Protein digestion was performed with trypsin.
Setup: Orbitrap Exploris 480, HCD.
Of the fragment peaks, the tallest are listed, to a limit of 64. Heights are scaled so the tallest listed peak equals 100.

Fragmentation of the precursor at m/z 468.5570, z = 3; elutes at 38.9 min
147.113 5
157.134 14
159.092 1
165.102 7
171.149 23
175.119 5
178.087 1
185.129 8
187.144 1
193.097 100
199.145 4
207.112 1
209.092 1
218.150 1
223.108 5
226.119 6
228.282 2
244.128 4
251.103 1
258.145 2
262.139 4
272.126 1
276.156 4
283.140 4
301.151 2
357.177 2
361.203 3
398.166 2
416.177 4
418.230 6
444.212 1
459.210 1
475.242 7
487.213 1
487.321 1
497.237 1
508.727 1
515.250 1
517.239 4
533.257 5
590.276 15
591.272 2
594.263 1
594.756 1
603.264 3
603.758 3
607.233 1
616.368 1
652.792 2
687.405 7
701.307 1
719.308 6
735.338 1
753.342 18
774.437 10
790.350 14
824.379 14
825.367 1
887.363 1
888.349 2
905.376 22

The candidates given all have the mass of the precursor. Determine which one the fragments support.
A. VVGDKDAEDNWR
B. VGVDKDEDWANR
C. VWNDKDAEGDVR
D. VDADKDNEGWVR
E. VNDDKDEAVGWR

The answer is A, VVGDKDAEDNWR. The b and y ion matches total 10 for A, 5 for B, 2 for C, 3 for D and 4 for E.

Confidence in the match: almost certain
Peaks accounted for: 175.119 = y1+ | 361.203 = y2+ | 475.242 = y3+ | 719.308 = y5+ | 790.350 = y6+ | 905.376 = y7+ | 517.239 = y8++ | 603.264 = y10++ | 652.792 = y11++ | 199.145 = b2+ | 701.307 = y5-H2O+ | 887.363 = y7-H2O+ | 888.349 = y7-NH3+ | 508.727 = y8-NH3++ | 594.263 = y10-H2O++ | 594.756 = y10-NH3++ | 171.149 = a2+ | 272.126 = int VGD | 301.151 = int GDK | 416.177 = int GDKD | 444.212 = int KDAE | 159.092 = imm W
Probably mixed in: IAYGDGVDK (2+), giving 147.113 = y1+ | 185.129 = b2+ | 262.139 = y2+ | 418.230 = y4+ | 533.257 = y5+ | 590.276 = y6+ | 753.342 = y7+ | 824.379 = y8+